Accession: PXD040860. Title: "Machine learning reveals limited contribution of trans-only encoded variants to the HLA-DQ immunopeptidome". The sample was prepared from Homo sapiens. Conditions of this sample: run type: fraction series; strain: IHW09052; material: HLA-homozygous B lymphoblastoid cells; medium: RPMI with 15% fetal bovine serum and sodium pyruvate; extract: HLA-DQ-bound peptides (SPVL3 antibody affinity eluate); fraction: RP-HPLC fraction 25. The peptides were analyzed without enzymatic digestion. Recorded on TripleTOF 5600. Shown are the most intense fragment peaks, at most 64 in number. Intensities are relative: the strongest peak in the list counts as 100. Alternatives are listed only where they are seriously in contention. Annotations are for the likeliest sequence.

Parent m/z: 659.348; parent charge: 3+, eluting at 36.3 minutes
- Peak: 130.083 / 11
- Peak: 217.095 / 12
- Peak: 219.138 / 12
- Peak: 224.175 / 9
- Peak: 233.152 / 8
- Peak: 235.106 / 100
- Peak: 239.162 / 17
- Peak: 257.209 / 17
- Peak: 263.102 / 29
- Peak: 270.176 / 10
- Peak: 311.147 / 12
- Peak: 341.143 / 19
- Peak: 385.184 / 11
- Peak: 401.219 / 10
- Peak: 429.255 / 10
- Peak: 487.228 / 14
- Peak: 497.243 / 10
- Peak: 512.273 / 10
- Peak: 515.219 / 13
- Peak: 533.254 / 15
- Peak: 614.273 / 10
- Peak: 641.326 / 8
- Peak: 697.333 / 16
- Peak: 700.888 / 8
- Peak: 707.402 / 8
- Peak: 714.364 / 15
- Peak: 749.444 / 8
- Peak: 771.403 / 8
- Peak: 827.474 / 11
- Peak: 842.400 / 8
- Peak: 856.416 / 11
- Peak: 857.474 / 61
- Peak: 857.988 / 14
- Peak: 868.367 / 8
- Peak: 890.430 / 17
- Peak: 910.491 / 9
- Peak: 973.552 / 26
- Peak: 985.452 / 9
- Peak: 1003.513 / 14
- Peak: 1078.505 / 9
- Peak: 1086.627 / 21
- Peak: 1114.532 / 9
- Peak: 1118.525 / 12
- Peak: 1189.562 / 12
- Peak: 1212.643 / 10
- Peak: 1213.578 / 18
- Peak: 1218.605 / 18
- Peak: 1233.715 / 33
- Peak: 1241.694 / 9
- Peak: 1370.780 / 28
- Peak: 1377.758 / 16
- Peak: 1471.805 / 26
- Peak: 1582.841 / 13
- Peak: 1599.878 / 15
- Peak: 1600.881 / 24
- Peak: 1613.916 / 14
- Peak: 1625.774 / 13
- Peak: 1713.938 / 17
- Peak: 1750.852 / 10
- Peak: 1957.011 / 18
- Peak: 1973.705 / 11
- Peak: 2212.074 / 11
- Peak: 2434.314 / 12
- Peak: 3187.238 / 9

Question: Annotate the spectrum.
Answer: 973.552 y8 | 1086.627 y9 +L | 1233.715 y10 +F | 1370.780 y11 +H | 1471.805 y12 +T | 1600.881 y13 +E | 1713.938 y14 +L | 857.474 y14++ | 263.102 b2 +DF | 890.430 b7 | 1003.513 b8 +L | 1118.525 b9 +D | 130.083 y1-NH3 | 1582.841 y13-H2O | 487.228 b4-H2O | 985.452 b8-H2O | 235.106 a2 | 515.219 int(ETHF) | 857.988 y14++ M+1

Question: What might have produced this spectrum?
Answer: DFLETHFLDEEVKLIK - very strong, 99%

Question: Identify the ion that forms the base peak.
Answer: The peak at m/z 235.106 is assigned to a2, which represents the first 2 residues (DF), charge 1+, minus CO.

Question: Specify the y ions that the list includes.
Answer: y8, y9, y10, y11, y12, y13 and y14.

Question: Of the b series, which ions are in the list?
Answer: b2, b7, b8 and b9.

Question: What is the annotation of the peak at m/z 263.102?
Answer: m/z 263.102 = b2; the first 2 residues (DF), charge 1+.